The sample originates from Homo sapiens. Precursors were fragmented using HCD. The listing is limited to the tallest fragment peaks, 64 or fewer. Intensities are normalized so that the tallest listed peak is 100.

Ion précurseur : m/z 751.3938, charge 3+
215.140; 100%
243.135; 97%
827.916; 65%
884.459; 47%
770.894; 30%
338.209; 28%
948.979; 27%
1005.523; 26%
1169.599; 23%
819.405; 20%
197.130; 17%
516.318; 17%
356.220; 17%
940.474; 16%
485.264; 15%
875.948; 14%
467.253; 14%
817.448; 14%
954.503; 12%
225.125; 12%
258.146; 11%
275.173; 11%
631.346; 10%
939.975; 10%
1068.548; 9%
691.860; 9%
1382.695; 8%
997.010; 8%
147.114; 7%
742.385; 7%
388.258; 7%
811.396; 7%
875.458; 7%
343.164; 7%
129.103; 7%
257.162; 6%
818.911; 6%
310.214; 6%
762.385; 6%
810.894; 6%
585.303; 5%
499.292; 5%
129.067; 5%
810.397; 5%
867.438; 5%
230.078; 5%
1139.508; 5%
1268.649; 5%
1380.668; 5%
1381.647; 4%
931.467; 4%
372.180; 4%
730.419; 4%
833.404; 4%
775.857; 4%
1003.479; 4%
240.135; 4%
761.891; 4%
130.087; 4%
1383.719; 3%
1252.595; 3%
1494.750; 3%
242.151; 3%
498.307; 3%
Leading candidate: EILEINGTNVTNHSVDQLQK - confident
Modified residues: none
Calculated mass: 2251.1444 Da
Share of listed intensity explained: 86%
Cleavages seen: 17 of 19
Source protein: 55 kDa erythrocyte membrane protein (MPP1, Q00013)
Residues: 116-135
Order not shown by the fragments: E1-I2, N9-V10
Peak labels: 147.11 (y1) | 275.17 (y2) | 388.26 (y3) | 516.32 (y4) | 631.35 (y5) | 730.42 (y6) | 817.45 (y7) | 954.50 (y8) | 1068.55 (y9) | 1169.60 (y10) | 585.30 (y10++) | 691.86 (y12++) | 742.39 (y13++) | 770.89 (y14++) | 827.92 (y15++) | 884.46 (y16++) | 948.98 (y17++) | 1005.52 (y18++) | 243.14 (b2) | 356.22 (b3) | 485.26 (b4) | 129.10 (y1-H2O) | 130.09 (y1-NH3) | 257.16 (y2-H2O) | 258.15 (y2-NH3) | 498.31 (y4-H2O) | 499.29 (y4-NH3) | 762.39 (y14-NH3++) | 818.91 (y15-H2O++) | 819.41 (y15-NH3++) | 875.46 (y16-H2O++) | 875.95 (y16-NH3++) | 939.98 (y17-H2O++) | 940.47 (y17-NH3++) | 997.01 (y18-NH3++) | 225.13 (b2-H2O) | 338.21 (b3-H2O) | 467.25 (b4-H2O) | 215.14 (a2) | 242.15 (internal-QL) | 343.16 (internal-VDQ)